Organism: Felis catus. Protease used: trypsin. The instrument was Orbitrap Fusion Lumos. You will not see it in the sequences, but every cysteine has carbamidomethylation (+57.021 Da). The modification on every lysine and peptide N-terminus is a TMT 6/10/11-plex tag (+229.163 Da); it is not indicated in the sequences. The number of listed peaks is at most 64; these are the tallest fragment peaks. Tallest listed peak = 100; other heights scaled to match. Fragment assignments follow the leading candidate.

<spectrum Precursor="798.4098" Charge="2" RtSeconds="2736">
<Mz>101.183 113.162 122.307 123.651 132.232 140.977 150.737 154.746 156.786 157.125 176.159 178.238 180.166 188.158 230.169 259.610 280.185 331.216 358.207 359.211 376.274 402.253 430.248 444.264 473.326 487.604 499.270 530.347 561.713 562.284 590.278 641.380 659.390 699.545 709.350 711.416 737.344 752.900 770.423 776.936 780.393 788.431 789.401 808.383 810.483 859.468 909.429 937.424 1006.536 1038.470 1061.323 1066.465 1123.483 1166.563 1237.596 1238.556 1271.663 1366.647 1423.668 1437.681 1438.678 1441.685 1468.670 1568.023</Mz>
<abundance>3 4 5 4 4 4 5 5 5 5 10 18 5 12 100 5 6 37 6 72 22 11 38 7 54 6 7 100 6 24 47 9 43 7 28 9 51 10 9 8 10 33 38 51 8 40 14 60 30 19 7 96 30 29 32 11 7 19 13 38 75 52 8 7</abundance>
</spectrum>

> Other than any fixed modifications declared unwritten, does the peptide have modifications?
No.

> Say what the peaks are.
ion	m/z
intact tag	230.169
a1	331.216
b1	359.211
y1	376.274
a2	402.253
b2	430.248
y2	473.326
y3	530.347
a3	562.284
b3	590.278
y4-H2O	641.380
y4	659.390
a4	709.350
b4	737.344
y5-H2O	770.423
y5	788.431
precursor-H2O++	789.401
b5	808.383
y6	859.468
a6	909.429
b6	937.424
y7	1006.536
a7	1038.470
b7	1066.465
b8	1123.483
y8	1166.563
y9	1237.596

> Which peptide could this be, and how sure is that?
1) EACFAEEGPK: high, 99%